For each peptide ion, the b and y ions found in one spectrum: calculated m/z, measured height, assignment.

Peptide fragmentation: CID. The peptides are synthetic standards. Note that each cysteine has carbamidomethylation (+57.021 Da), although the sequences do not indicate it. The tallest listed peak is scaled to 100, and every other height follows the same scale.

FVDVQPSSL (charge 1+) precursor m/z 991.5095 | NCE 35
306.1660: 1 <y3>
362.1711: 26 <b3>
403.2187: 56 <y4>
461.2395: 26 <b4>
531.2773: 25 <y5>
589.2980: 100 <b5>
630.3457: 5 <y6>
686.3508: 5 <b6>
745.3727: 7 <y7>
773.3828: 11 <b7>
844.4411: 1 <y8>
860.4149: 37 <b8>

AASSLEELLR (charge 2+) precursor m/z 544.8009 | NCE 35
175.1190: 12 <y1>
230.1135: 6 <b3>
288.2030: 32 <y2>
317.1456: 2 <b4>
330.1898: 1 <y5^2>
386.7318: 3 <y6^2>
401.2871: 14 <y3>
430.2296: 29 <b5>
430.2478: 29 <y7^2>
473.7638: 67 <y8^2>
509.2824: 4 <y9^2>
530.3297: 28 <y4>
559.2722: 8 <b6>
659.3723: 100 <y5>
688.3148: 8 <b7>
772.4564: 28 <y6>
801.3989: 25 <b8>
859.4883: 21 <y7>
914.4829: 26 <b9>
946.5204: 45 <y8>
1017.5575: 1 <y9>

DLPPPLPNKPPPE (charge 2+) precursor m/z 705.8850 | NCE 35
229.1183: 1 <b2>
245.1132: 1 <y2>
326.1711: 1 <b3>
341.1819: 1 <y6^2>
342.1660: 1 <y3>
389.7083: 1 <y7^2>
423.2238: 1 <b4>
439.2187: 4 <y4>
446.2504: 1 <y8^2>
494.7767: 1 <y9^2>
520.2766: 1 <b5>
535.3057: 1 <b10^2>
543.3031: 3 <y10^2>
567.3137: 1 <y5>
583.8320: 1 <b11^2>
591.8295: 100 <y11^2>
632.3585: 1 <b12^2>
633.3607: 2 <b6>
648.3715: 1 <y12^2>
681.3566: 1 <y6>
730.4134: 1 <b7>
778.4094: 4 <y7>
844.4564: 1 <b8>
891.4935: 1 <y8>
972.5513: 2 <b9>
988.5462: 2 <y9>
1069.6040: 1 <b10>
1085.5990: 4 <y10>
1166.6569: 1 <b11>
1182.6517: 1 <y11>
1263.7096: 1 <b12>

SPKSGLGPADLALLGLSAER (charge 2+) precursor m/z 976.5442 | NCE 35
304.1616: 1 <y2>
313.1870: 2 <b3>
375.1987: 1 <y3>
400.2191: 2 <b4>
457.2405: 2 <b5>
462.2307: 7 <y4>
512.2771: 3 <b11^2>
547.7957: 1 <b12^2>
570.3246: 15 <b6>
575.3148: 3 <y5>
579.3299: 1 <y11^2>
604.3377: 1 <b13^2>
614.8484: 1 <y12^2>
627.3461: 13 <b7>
632.3362: 22 <y6>
663.3748: 2 <y13^2>
689.3904: 1 <b15^2>
724.3988: 2 <b8>
745.4203: 18 <y7>
748.4276: 4 <y15^2>
789.4485: 2 <b17^2>
795.4359: 5 <b9>
820.4543: 4 <y17^2>
824.9670: 3 <b18^2>
858.5043: 14 <y8>
884.5018: 100 <y18^2>
889.4883: 5 <b19^2>
910.4629: 18 <b10>
929.5414: 10 <y9>
933.0282: 9 <y19^2>
1023.5469: 7 <b11>
1042.6255: 34 <y10>
1094.5841: 6 <b12>
1157.6525: 11 <y11>
1207.6681: 9 <b13>
1228.6896: 2 <y12>
1320.7522: 15 <b14>
1325.7423: 36 <y13>
1382.7638: 56 <y14>
1490.8577: 7 <b16>
1495.8479: 6 <y15>
1552.8694: 12 <y16>
1577.8898: 3 <b17>
1639.9014: 18 <y17>
1648.9269: 1 <b18>
1767.9963: 1 <y18>
1777.9695: 3 <b19>

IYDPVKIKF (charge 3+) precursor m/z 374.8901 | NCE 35
166.0863: 14 <y1>
268.1837: 1 <y4^2>
277.1547: 7 <b2>
294.1812: 2 <y2>
317.7180: 1 <y5^2>
366.2444: 100 <y6^2>
392.1816: 16 <b3>
407.2653: 3 <y3>
423.7578: 35 <y7^2>
479.2920: 3 <b8^2>
489.2344: 5 <b4>
505.2895: 86 <y8^2>
535.3602: 3 <y4>
588.3028: 1 <b5>
634.4286: 1 <y5>
716.3978: 1 <b6>
731.4814: 5 <y6>
829.4818: 1 <b7>
846.5084: 1 <y7>

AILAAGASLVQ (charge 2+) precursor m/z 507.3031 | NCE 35
147.0764: 9 <y1>
185.1284: 5 <b2>
246.1448: 15 <y2>
298.2125: 15 <b3>
359.2289: 15 <y3>
369.2496: 26 <b4>
440.2867: 61 <b5>
446.2609: 86 <y4>
497.3082: 23 <b6>
517.2980: 7 <y5>
568.3453: 100 <b7>
574.3195: 66 <y6>
645.3566: 47 <y7>
655.3774: 20 <b8>
716.3937: 18 <y8>
768.4614: 12 <b9>
829.4778: 8 <y9>
867.5298: 96 <b10>

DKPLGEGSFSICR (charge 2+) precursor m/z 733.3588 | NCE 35
244.1292: 2 <b2>
320.6687: 1 <b6^2>
335.1496: 4 <y2>
341.1819: 1 <b3>
349.1794: 1 <b7^2>
385.1867: 1 <y6^2>
448.2337: 4 <y3>
454.2660: 3 <b4>
466.2296: 1 <b9^2>
506.7295: 1 <y9^2>
511.2875: 1 <b5>
535.2657: 9 <y4>
563.2715: 1 <y10^2>
611.7979: 100 <y11^2>
640.3301: 7 <b6>
646.3030: 1 <b12^2>
675.8453: 52 <y12^2>
682.3341: 8 <y5>
697.3515: 2 <b7>
769.3661: 7 <y6>
784.3835: 2 <b8>
826.3876: 25 <y7>
931.4520: 3 <b9>
955.4302: 7 <y8>
1012.4517: 44 <y9>
1018.4840: 1 <b10>
1125.5358: 9 <y10>
1131.5681: 2 <b11>
1222.5885: 60 <y11>
1291.5988: 2 <b12>

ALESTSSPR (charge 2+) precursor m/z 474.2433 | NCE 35
175.1190: 5 <y1>
185.1284: 53 <b2>
223.6215: 1 <y4^2>
272.1717: 17 <y2>
274.1454: 2 <y5^2>
314.1711: 30 <b3>
359.2037: 32 <y3>
382.1827: 55 <y7^2>
401.2031: 31 <b4>
438.7247: 15 <y8^2>
446.2358: 94 <y4>
502.2508: 31 <b5>
547.2834: 64 <y5>
589.2828: 18 <b6>
634.3155: 91 <y6>
676.3148: 5 <b7>
763.3581: 100 <y7>
773.3676: 4 <b8>
876.4421: 1 <y8>

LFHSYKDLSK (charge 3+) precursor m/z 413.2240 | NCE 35
147.1128: 2 <y1>
174.1181: 1 <y3^2>
231.6316: 1 <y4^2>
234.1448: 6 <y2>
243.1290: 1 <b4^2>
261.1598: 11 <b2>
295.6790: 1 <y5^2>
347.2289: 14 <y3>
377.2107: 2 <y6^2>
388.7081: 10 <b6^2>
398.2187: 6 <b3>
420.7267: 4 <y7^2>
446.2216: 14 <b7^2>
462.2558: 12 <y4>
485.2507: 2 <b4>
489.2562: 93 <y8^2>
502.7636: 4 <b8^2>
546.2797: 8 <b9^2>
562.7904: 100 <y9^2>
590.3508: 3 <y5>
648.3140: 3 <b5>
753.4141: 2 <y6>
776.4090: 1 <b6>
840.4462: 5 <y7>
891.4359: 1 <b7>
1004.5200: 1 <b8>

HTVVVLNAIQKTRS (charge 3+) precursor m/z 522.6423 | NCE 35
182.1030: 1 <y3^2>
219.1290: 9 <b4^2>
239.1139: 14 <b2>
246.1505: 2 <y4^2>
262.1510: 7 <y2>
310.1797: 5 <y5^2>
325.2052: 4 <b6^2>
338.1823: 3 <b3>
363.1987: 19 <y3>
366.7218: 13 <y6^2>
382.2267: 4 <b7^2>
402.2403: 13 <y7^2>
417.7452: 25 <b8^2>
437.2507: 11 <b4>
459.2618: 14 <y8^2>
474.2873: 9 <b9^2>
491.2936: 39 <y4>
515.8038: 30 <y9^2>
536.3191: 12 <b5>
538.3166: 2 <b10^2>
565.3380: 13 <y10^2>
602.3641: 8 <b11^2>
614.8723: 23 <y11^2>
619.3522: 51 <y5>
649.4032: 7 <b6>
652.8879: 36 <b12^2>
664.4064: 100 <y12^2>
714.9303: 89 <y13^2>
763.4461: 4 <b7>
803.4734: 7 <y7>
834.4832: 11 <b8>
917.5163: 5 <y8>
947.5673: 4 <b9>
1030.6003: 2 <y9>
1075.6259: 1 <b10>
1129.6688: 1 <y10>

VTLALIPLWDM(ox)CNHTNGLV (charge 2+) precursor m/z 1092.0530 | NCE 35
314.2074: 1 <b3>
385.2445: 1 <b4>
402.2347: 1 <y4>
498.3286: 8 <b5>
503.2824: 1 <y5>
531.2288: 1 <y9^2>
611.4127: 17 <b6>
640.3413: 1 <y6>
681.7819: 1 <y11^2>
708.4655: 1 <b7>
754.3842: 1 <y7>
786.8503: 6 <y13^2>
821.5495: 2 <b8>
840.9155: 1 <b14^2>
843.3923: 4 <y14^2>
891.4393: 1 <b15^2>
899.9344: 2 <y15^2>
914.4149: 2 <y8>
935.4529: 2 <y16^2>
948.4608: 1 <b16^2>
976.9715: 9 <b17^2>
991.9950: 3 <y17^2>
1007.6288: 3 <b9>
1033.5135: 17 <b18^2>
1042.5188: 1 <y18^2>
1061.4503: 3 <y9>
1122.6558: 1 <b10>
1176.4772: 7 <y10>
1269.6912: 1 <b11>
1362.5565: 6 <y11>
1429.7218: 1 <b12>
1475.6406: 1 <y12>
1572.6934: 100 <y13>
1680.8236: 1 <b14>
1685.7775: 5 <y14>
1781.8713: 1 <b15>
1798.8615: 1 <y15>

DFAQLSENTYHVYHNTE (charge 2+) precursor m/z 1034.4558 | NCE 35
334.1397: 6 <b3>
363.1510: 3 <y3>
462.1983: 14 <b4>
500.2100: 29 <y4>
575.2824: 25 <b5>
582.2595: 1 <y9^2>
639.2809: 2 <y10^2>
653.7886: 1 <b11^2>
662.3144: 7 <b6>
663.2733: 40 <y5>
703.3228: 2 <b12^2>
747.3182: 5 <y12^2>
762.3417: 38 <y6>
791.3570: 7 <b7>
803.8602: 15 <y13^2>
853.3839: 47 <b14^2>
867.8895: 12 <y14^2>
899.4006: 60 <y7>
903.4081: 51 <y15^2>
905.4000: 10 <b8>
910.4053: 70 <b15^2>
960.9292: 100 <b16^2>
976.9423: 79 <y16^2>
1006.4476: 18 <b9>
1062.4640: 31 <y8>
1163.5116: 25 <y9>
1169.5110: 11 <b10>
1277.5546: 39 <y10>
1306.5698: 45 <b11>
1405.6383: 62 <b12>
1406.5972: 52 <y11>
1493.6292: 92 <y12>
1568.7015: 56 <b13>
1606.7133: 25 <y13>
1705.7605: 15 <b14>
1734.7719: 3 <y14>
1805.8090: 1 <y15>
1819.8035: 1 <b15>

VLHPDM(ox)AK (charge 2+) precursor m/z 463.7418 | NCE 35
147.1128: 1 <y1>
213.1598: 5 <b2>
218.1499: 1 <y2>
224.1394: 1 <b4^2>
289.1361: 1 <y5^2>
350.2187: 53 <b3>
355.1705: 1 <b6^2>
357.6656: 100 <y6^2>
365.1853: 7 <y3>
414.2076: 7 <y7^2>
447.2714: 8 <b4>
480.2122: 6 <y4>
562.2984: 9 <b5>
577.2650: 52 <y5>
709.3338: 1 <b6>
714.3239: 17 <y6>
780.3709: 3 <b7>
827.4080: 1 <y7>